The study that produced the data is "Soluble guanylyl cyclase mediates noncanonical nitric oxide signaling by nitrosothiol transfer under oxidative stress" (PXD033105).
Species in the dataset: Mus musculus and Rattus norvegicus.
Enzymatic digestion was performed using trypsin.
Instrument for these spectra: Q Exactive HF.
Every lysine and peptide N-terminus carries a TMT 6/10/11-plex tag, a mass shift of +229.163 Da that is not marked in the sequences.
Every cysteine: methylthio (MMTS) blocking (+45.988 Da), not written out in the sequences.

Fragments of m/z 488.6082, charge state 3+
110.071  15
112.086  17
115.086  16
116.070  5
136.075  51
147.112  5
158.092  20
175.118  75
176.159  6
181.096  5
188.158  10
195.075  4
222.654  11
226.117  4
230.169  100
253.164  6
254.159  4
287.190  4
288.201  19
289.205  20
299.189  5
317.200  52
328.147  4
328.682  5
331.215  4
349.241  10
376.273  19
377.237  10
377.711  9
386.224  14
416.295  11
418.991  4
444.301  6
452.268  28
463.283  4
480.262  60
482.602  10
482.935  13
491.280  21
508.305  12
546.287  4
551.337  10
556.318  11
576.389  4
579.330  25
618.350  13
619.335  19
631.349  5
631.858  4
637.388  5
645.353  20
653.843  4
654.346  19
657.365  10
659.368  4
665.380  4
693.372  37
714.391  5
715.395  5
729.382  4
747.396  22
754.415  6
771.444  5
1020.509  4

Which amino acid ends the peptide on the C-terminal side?
Arginine, written R.

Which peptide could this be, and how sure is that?
1. SYVNPTELRR: 99%

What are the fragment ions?
112.086 = Imm-R-17; 136.075 = Imm-Y; 158.092 = y_1-17; 175.118 = y_1; 222.654 = y_3^2; 230.169 = whole tag; 289.205 = a_1; 317.200 = b_1; 328.147 = internal PTE; 331.215 = y_2; 377.711 = y_6-17^2; 386.224 = y_6^2; 444.301 = y_3; 452.268 = a_2; 480.262 = b_2; 482.602 = precursor-18^3; 482.935 = precursor-17^3; 551.337 = a_3; 556.318 = y_4-17; 579.330 = b_3; 645.353 = b_9^2; 657.365 = y_5-17; 665.380 = a_4; 693.372 = b_4; 754.415 = y_6-17; 771.444 = y_6; 1020.509 = b_7

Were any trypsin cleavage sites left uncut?
1 missed, following R9.